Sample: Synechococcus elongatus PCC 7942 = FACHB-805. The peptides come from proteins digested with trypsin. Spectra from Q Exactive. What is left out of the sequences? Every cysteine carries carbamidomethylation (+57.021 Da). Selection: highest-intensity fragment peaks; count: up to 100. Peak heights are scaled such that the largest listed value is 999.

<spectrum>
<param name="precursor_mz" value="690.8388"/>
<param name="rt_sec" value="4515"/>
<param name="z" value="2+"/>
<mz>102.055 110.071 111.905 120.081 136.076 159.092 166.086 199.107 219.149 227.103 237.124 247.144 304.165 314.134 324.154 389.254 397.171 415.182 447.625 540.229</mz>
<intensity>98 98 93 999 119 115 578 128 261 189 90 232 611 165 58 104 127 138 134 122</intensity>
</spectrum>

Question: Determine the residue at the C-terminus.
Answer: F = phenylalanine.

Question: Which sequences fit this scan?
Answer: VFGLPEPTDTSAF (99%)

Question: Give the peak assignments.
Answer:
102.06  imm E
120.08  imm F
166.09  y1
199.11  internal PT
219.15  a2
227.10  internal PE
237.12  y2
247.14  b2
304.17  b3
314.13  internal PTD
324.15  y3
415.18  internal PTDT
540.23  y5

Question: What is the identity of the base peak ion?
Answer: The peak at m/z 120.081 is the ion imm F, which here means the immonium ion of phenylalanine.

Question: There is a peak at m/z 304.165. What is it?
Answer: Identity of m/z 304.165: b3 - the first 3 residues (VFG), charge 1+.